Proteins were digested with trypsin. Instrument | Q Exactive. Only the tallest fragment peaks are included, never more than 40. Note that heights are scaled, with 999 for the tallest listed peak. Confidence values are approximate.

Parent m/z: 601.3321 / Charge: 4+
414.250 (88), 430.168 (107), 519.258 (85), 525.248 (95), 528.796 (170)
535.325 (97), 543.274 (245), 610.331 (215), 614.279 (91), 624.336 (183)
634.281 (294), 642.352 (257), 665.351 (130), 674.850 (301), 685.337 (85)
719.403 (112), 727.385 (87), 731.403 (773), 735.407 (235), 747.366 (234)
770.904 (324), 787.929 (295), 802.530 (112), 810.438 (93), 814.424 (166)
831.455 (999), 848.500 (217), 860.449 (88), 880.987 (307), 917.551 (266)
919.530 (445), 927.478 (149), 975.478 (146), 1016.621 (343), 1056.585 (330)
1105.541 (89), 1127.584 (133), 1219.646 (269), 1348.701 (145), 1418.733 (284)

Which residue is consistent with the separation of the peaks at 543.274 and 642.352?
The distance between the peaks is 99.078, which fits the residue mass of valine (V), 99.068.

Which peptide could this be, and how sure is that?
LTQAEVVSLLEYHALAEYKPK
Reliability: 99%

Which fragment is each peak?
535.325 -> y4, 735.407 -> y6, 848.500 -> y7, 919.530 -> y8, 1056.585 -> y9, 528.796 -> y9++, 1219.646 -> y10, 610.331 -> y10++, 1348.701 -> y11, 674.850 -> y11++, 731.403 -> y12++, 787.929 -> y13++, 831.455 -> y14++, 880.987 -> y15++, 543.274 -> b5, 642.352 -> b6, 624.336 -> b6-H2O, 810.438 -> b8-H2O

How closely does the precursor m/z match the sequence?
Against the calculated m/z of 601.3296, the error is +4.1 ppm.

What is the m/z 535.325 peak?
Peak at m/z 535.325, assigned y4: the last 4 residues (YKPK), charge 1+.

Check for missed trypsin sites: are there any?
It has none.

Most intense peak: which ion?
The peak at m/z 831.455 is assigned to y14++, which represents the last 14 residues (SLLEYHALAEYKPK), charge 2+.